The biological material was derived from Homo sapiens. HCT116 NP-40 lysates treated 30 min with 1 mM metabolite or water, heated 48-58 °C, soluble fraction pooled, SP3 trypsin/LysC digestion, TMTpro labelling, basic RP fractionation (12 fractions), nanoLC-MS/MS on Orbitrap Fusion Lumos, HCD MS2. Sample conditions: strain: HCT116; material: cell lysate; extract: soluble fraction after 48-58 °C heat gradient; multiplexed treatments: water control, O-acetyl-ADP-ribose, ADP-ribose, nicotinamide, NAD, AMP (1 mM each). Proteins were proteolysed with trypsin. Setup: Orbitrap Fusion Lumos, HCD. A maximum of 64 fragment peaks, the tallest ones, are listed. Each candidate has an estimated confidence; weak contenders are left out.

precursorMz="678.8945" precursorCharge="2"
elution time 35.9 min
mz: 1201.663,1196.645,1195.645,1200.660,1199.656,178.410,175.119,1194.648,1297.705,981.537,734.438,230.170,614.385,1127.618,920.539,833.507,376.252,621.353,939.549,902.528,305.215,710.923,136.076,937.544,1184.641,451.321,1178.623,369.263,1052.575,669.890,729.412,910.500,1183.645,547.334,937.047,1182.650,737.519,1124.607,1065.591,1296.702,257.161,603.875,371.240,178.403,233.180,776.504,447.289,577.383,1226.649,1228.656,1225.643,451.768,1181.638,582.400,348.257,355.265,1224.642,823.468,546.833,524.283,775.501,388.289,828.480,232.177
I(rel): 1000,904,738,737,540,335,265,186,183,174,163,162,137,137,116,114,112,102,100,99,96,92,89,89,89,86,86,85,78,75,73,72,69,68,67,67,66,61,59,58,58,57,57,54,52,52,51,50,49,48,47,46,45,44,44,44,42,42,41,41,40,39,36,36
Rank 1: (+304.21)-AASSLVSYVR
Est. probability: 0.99
Modified residues: a TMTpro tag on the N-terminus
Calculated mass: 1355.7734 Da
Error: +0.8 ppm
Share of listed intensity explained: 20%
Bond coverage: 8 of 9
Source protein: Protein FAM234B (FAM234B, A2RU67)
Order taken from the database: Y8-V9
Peak assignments: 175.119 y1, 524.283 y4, 823.468 y7, 910.500 y8, 981.537 y9, 376.252 b1, 447.289 b2, 621.353 b4, 734.438 b5, 833.507 b6, 920.539 b7, 257.161 y2-NH3, 902.528 b7-H2O, 1065.591 b8-H2O, 348.257 a1, 669.890 p-H2O²⁺, 136.076 Imm-Y, 305.215 intact tag